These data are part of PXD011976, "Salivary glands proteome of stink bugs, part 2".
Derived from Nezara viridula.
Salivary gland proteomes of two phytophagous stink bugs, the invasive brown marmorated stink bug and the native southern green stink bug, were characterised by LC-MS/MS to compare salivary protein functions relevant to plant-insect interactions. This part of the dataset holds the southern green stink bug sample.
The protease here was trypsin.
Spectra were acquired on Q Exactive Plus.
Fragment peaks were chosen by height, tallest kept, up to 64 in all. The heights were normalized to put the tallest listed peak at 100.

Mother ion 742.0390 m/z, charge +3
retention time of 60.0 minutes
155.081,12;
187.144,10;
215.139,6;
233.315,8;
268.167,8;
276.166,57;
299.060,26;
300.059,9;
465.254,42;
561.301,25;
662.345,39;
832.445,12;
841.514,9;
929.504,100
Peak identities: int. PG 155.081 | a2 187.144 | b2 215.139 | int. GIP 268.167 | y2 276.166 | y9++ 465.254 | y5 561.301 | y6 662.345 | y8 832.445 | y9 929.504
Hits:
  TLSDWMVEYGIPGITGIDTR - probable
Modified residues: none
Taxon: Nezara viridula